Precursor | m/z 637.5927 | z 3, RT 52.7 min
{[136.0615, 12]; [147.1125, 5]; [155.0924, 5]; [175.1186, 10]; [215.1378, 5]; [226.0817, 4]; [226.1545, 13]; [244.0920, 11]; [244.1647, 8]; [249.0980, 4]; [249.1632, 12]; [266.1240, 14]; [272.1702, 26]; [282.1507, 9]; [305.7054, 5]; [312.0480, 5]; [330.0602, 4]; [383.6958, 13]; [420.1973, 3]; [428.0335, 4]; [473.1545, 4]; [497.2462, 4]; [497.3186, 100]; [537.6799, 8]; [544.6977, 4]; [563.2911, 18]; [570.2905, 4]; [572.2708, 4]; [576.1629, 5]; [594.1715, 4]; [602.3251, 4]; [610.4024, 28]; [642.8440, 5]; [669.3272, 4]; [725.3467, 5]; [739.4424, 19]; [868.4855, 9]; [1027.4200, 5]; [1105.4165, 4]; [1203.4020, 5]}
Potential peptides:
1. HQAT(ph)DS(ph)ENEELPKPR (99%)
Chemical formula: C72H117N23O34P2
Monoisotopic mass: 1909.7609 Da
Mass error: -2.4 ppm
Matched intensity: 67%
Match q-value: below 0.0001
Organism: Macaca mulatta
Observed mass: 1909.756 Da
Ions assigned: y1 (175.1186), int(EN-H2O) (226.0817), int(PK) (226.1545), int(EN) (244.0920), b2-NH3 (249.0980), y4^2 (249.1632), b2 (266.1240), y2 (272.1702), y5^2 (305.7054), b4-H3PO4 (420.1973), b8-H3PO4^2 (473.1545), y4 (497.3186), b9-H3PO4^2 (537.6799), y5 (610.4024), y6 (739.4424), y7 (868.4855), b10-H3PO4 (1203.4020)

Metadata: The study's record names Macaca mulatta and Rattus norvegicus. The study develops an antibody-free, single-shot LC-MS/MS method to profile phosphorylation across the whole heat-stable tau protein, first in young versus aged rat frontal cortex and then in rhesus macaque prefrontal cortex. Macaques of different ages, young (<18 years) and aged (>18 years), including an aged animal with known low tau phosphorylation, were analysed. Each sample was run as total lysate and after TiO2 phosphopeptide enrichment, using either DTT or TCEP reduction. Experimental condition: material: dorsolateral prefrontal cortex; time: 15.5 years of age; age group: young; extract: heat-stable fraction, TiO2 phosphopeptide enrichment. The protease used was trypsin. Instrument used: Q Exactive.